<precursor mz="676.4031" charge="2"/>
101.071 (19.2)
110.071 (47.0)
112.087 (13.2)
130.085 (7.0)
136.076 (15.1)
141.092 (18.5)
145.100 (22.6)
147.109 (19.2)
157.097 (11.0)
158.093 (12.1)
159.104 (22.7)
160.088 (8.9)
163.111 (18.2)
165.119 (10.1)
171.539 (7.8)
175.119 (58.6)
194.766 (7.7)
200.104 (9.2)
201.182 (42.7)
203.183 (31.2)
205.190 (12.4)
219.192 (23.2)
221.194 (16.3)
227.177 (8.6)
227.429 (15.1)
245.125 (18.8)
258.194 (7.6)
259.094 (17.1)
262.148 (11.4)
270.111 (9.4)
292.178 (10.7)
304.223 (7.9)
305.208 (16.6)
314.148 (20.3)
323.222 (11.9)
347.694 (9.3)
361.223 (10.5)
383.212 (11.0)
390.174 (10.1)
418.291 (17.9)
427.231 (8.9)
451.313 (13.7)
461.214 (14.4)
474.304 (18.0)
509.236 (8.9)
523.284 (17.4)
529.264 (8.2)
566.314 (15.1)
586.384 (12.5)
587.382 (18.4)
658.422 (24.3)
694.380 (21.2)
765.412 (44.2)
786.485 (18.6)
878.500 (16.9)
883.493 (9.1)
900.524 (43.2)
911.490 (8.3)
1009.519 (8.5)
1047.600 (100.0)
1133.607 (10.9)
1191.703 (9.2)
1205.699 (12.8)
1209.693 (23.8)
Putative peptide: [iTRAQ8plex]-FNQAILVSR, probability 0.99
Formula: C54[13C]7H102N17[15N]O16
Monoisotopic mass: 1350.7926 Da
Error: -0.7 ppm
Share of listed intensity explained: 33%
Bond coverage: 8 of 8
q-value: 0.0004
From protein: Lysophosphatidylcholine acyltransferase 4 (LPCAT4, A0A8C2NYC6)
Protein's organism: Capra hircus
Order taken from the database: none
Identified fragments:
175.119: y1
765.412: b4
900.524: y8
658.422: y6
694.380: b3
101.071: immonium Q
245.125: y2-NH3
786.485: y7
587.382: y5
474.304: y4
878.500: b5
566.314: b2
112.087: immonium R-NH3
158.093: y1-NH3
262.148: y2
361.223: y3
883.493: y8-NH3
427.231: NQAI internal

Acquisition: The sample was prepared from Capra hircus. Sample details: strain: Anhui white goat; material: ovary; itraq mix: prepubertal and pubertal ovaries. Proteolytic enzyme: trypsin. Mass spectrometer: Q Exactive HF.